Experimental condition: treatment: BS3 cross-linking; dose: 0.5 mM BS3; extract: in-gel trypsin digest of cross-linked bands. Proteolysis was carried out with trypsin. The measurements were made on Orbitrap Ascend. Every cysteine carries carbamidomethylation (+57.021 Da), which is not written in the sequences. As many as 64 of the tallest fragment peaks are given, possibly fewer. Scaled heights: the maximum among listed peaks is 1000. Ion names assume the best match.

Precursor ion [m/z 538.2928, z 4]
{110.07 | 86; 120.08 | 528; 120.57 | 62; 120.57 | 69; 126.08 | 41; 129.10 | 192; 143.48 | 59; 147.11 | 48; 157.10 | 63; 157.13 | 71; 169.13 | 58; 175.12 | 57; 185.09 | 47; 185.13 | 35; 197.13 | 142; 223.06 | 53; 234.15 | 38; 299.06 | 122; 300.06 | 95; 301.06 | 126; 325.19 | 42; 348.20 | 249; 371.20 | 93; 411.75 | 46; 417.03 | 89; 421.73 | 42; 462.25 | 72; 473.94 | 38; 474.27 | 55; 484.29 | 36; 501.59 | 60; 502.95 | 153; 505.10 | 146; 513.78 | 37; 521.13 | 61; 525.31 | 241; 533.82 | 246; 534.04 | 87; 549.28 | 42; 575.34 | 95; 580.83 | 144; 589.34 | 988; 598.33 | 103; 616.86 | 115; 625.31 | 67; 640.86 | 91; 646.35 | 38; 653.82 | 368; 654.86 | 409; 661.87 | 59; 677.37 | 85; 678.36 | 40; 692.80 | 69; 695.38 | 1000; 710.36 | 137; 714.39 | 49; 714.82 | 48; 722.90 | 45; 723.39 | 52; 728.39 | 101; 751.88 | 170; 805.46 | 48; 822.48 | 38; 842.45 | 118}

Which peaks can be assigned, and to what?
| m/z | ion |
|---|---|
| 147.11 | y1 |
| 234.15 | y2 |
| 371.20 | y3 |
| 484.29 | y4 |
| 598.33 | y5 |
| 695.38 | y6 |
| 348.20 | y6(2+) |
| 842.45 | y7 |
| 421.73 | y7(2+) |
| 822.48 | b8 |
| 411.75 | b8(2+) |
| 525.31 | b10(2+) |
| 589.34 | b11(2+) |
| 654.86 | b12(2+) |
| 728.39 | b13(2+) |
| 129.10 | y1-H2O |
| 677.37 | y6-H2O |
| 678.36 | y6-NH3 |
| 805.46 | b8-NH3 |
| 580.83 | b11-NH3(2+) |
| 646.35 | b12-NH3(2+) |
| 534.04 | p-NH3(4+) |
| 157.13 | internal LA-CO |
| 185.13 | internal LA |
| 325.19 | internal PNI |
| 462.25 | internal PNIH |
| 549.28 | internal PNIHS |
| 110.07 | Imm-H |
| 120.08 | Imm-F |

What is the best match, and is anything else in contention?
1. KLALTASHINQMFPNIHSK: 0.99